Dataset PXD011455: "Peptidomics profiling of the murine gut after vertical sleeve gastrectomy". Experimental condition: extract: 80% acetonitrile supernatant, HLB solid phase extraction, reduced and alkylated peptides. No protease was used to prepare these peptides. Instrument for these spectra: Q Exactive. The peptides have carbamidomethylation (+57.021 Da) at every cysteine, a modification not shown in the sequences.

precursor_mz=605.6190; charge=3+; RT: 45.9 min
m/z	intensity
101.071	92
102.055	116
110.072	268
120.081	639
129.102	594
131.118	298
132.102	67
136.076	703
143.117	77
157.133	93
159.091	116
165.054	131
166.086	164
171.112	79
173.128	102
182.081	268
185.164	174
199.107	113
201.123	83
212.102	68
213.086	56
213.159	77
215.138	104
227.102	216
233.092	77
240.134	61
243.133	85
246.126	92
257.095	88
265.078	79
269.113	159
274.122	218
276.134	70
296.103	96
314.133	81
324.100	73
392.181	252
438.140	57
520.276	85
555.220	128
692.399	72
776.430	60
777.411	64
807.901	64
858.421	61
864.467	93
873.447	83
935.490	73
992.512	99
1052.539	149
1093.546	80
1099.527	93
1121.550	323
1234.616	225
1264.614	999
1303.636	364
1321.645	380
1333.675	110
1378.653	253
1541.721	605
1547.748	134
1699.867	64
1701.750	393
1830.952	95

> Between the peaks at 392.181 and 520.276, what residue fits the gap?
Peak-to-peak difference 128.095; matches lysine (K), residue mass 128.095.

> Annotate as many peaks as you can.
166.086 y1 +F, 392.181 y3 +PE, 520.276 y4 +K, 776.430 y6 +KQ, 1052.539 y8 +FE, 1264.614 y10 +PD, 1378.653 y11 +N, 1541.721 y12 +Y, 1701.750 y13 +C, 274.122 b2 +LC, 246.126 a2, 199.107 internal-PE-CO, 212.102 internal-NP, 213.086 internal-PD, 227.102 internal-PE, 324.100 internal-CY, 438.140 internal-CYN, 101.071 Imm-Q, 102.055 Imm-E, 120.081 Imm-F, 136.076 Imm-Y

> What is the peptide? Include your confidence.
LCYNPDFEKQKPEF, secure

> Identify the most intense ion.
The peak at m/z 1264.614 comes from y10, that is, the last 10 residues (PDFEKQKPEF), charge 1+.

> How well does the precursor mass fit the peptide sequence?
The mass error is +0.4 ppm, as the calculated m/z is 605.6188.

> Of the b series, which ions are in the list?
b2.

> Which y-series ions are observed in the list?
y1, y3, y4, y6, y8, y10, y11, y12 and y13.